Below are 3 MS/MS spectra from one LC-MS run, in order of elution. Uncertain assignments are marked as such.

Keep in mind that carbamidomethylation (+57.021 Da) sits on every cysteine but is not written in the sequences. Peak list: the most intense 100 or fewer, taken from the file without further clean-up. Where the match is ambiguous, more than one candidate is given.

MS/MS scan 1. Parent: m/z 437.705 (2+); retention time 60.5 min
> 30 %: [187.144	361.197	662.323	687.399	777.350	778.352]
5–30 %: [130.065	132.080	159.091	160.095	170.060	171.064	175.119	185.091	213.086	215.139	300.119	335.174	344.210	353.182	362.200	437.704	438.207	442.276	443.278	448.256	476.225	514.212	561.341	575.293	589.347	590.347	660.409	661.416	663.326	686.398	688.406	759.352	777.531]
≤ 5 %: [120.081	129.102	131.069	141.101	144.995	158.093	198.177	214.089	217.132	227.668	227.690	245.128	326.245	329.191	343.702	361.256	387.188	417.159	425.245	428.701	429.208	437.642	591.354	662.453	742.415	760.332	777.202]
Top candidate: unknown
Measured neutral mass: 873.395 Da

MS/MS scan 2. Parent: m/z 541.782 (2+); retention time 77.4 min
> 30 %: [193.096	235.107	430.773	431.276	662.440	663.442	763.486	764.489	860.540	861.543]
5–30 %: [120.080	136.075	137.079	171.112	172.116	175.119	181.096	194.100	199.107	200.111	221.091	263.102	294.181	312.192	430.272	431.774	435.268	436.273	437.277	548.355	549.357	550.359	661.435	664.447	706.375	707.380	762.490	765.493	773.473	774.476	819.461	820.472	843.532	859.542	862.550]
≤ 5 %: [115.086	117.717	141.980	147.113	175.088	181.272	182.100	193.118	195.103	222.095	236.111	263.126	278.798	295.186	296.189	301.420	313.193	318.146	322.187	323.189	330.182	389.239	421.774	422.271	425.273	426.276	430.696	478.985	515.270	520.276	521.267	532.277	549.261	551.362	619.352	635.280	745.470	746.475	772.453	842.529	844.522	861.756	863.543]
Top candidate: unassigned
Measured neutral mass: 1081.549 Da
Seems to contain ions of: GYPTLLLFR (2+), giving y1+ 175.12, b2+ 221.09, b3+ 318.15, y2+ 322.19, y3+ 435.27, b5+ 532.28, y4+ 548.36, y5+ 661.44, y6+ 762.49, y7+ 859.54

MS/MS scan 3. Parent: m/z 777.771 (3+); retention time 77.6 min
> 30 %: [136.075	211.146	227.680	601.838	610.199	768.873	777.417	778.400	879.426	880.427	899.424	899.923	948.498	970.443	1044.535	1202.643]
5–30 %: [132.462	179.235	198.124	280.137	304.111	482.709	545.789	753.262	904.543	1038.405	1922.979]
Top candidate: LPLLPELQPQPLLPQHDSPAK, uncertain, 60%
Measured neutral mass: 2330.291 Da
Ion assignments:
879.43	y8+
880.43	y8+ M+1
211.15	b2+
1202.64	y11+
904.54	b8+

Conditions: The sample analysed here came from Homo sapiens. Conditions of this sample: material: colon biopsy tissue; clinical group: severe ulcerative colitis; treatment: none (no infliximab history). Peptides were generated by digestion with trypsin. The instrument was Orbitrap Exploris 480, and the fragmentation method was HCD.